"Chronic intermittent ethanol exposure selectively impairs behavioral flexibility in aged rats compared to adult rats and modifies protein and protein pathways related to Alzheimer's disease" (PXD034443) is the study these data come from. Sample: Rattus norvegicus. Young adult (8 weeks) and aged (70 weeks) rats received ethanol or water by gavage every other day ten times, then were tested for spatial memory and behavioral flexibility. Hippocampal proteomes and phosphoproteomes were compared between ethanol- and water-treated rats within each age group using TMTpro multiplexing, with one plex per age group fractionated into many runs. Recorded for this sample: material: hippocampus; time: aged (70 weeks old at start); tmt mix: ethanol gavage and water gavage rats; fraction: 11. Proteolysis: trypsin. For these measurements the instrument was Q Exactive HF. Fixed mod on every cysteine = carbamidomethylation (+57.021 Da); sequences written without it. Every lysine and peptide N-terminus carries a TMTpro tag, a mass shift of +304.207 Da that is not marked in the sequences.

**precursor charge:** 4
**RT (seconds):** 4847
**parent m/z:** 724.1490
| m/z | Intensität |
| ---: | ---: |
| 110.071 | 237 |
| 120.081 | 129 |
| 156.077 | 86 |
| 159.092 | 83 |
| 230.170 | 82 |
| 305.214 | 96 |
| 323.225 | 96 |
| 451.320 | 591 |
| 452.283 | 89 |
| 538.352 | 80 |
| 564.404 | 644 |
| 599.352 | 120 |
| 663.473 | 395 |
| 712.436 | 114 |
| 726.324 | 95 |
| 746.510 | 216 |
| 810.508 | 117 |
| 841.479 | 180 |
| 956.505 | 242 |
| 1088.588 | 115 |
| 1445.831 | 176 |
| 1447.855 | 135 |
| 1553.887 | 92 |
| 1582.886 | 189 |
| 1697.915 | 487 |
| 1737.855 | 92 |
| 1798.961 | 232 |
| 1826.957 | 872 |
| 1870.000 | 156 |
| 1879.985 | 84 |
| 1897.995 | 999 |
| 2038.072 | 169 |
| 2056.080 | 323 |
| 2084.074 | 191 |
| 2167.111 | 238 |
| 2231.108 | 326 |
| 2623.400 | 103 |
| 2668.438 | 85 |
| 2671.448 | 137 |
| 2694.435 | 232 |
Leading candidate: FFLEN[Deamidated]GKHDEAWM[Oxidation]VLK (98%)
Share of listed intensity explained: 82% | Cleavages seen: 14 of 15 | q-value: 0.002 | Source protein: Synaptic vesicle glycoprotein 2A (Sv2a, Q02563) | Position in protein: 360-375 | Organism: Rattus norvegicus | Order taken from the database: G6-K7
Matched peaks: 110.07 immonium H, 120.08 immonium F, 159.09 immonium W, 305.21 whole tag, 451.32 y1, 452.28 b1, 564.40 y2, 599.35 b2, 663.47 y3, 712.44 b3, 746.51 y4-CH4SO, 810.51 y4, 841.48 b4, 956.51 b5, 1445.83 b7, 1582.89 b8, 1697.92 b9, 1798.96 a10, 1826.96 b10, 1870.00 a11, 1879.99 b11-H2O, 1898.00 b11, 2056.08 a12, 2084.07 b12, 2167.11 b13-CH4SO, 2231.11 b13